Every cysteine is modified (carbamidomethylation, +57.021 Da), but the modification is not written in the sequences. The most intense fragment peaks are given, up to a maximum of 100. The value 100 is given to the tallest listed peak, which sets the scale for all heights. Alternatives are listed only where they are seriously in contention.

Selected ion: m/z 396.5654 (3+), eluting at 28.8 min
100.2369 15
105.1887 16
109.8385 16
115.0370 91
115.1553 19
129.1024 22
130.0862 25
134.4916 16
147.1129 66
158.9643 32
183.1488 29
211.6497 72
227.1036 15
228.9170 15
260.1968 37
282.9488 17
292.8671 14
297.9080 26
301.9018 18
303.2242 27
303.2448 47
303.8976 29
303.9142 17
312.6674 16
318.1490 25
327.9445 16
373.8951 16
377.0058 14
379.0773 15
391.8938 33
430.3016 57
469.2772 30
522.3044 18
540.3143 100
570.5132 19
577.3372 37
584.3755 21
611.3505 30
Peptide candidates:
#1 KPVSGAAM[+15.9949]GLIK (0.99)
Elemental formula: C52H94N14O15S
Precursor mass error: -0.0 ppm
Matched intensity: 41%
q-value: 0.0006
Organism: Synechocystis sp.
Precursor neutral mass: 1186.674 Da
Stretches of unproven order: K1-G5, G9-L10
Fragment ions:
m/z 540.3143: b6
m/z 147.1129: y1
m/z 430.3016: y4
m/z 577.3372: y5
m/z 260.1968: y2
m/z 469.2772: b5
m/z 611.3505: b7
m/z 130.0862: y1-NH3
m/z 318.1490: internal M[+15.9949]GL
m/z 129.1024: y1-H2O
m/z 584.3755: y6-CH4SO
m/z 522.3044: b6-H2O

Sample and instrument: The sample originates from Synechocystis sp. PCC 6803. Sample conditions: strain: FLAG-ChlG/ΔchlG/ΔhliC; genotype: FLAG-tagged ChlG, chlG deletion, hliC knockout; material: thylakoid membranes; treatment: high light (300 µmol photons m-2 s-1); time: 2 h high light; medium: BG11; extract: anti-FLAG pulldown of FLAG-ChlG complexes. Peptides were produced with trypsin as the protease. Tandem mass spectra were obtained on Q Exactive HF.